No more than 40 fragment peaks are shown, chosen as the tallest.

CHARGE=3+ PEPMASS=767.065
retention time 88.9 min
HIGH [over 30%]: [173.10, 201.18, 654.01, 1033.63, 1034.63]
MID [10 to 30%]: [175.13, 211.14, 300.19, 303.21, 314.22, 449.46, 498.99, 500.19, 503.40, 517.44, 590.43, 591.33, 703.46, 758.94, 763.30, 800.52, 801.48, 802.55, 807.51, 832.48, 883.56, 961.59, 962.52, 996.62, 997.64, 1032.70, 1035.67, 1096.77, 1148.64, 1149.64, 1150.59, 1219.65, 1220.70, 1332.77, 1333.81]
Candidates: {"TLHFMGLPVVATAEELSAEQR": "confident, 99%"}
PTMs: none; Chemical formula: C101H163N27O32S; Explained intensity: 27%; Bonds covered: 11 of 20; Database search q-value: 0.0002; From protein: Uncharacterized protein (TGME49_234270, S8GEH3); Organism: Toxoplasma gondii; Neutral mass: 2298.173 Da
Peak assignments:
- 800.52: b7
- 590.43: y5
- 703.46: y6
- 961.59: y8
- 996.62: b9
- 1032.70: y9
- 449.46: b8 2+
- 801.48: b7 13C
- 832.48: y7
- 498.99: b9 2+
- 962.52: y8 13C
- 591.33: y5 13C
- 503.40: y4
- 303.21: y2
- 175.13: y1

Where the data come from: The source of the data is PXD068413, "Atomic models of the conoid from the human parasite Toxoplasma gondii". Species sampled: Toxoplasma gondii. The digestion used trypsin. Instrument of acquisition: Orbitrap Eclipse. Expect fragment mass errors of up to 0.5 m/z.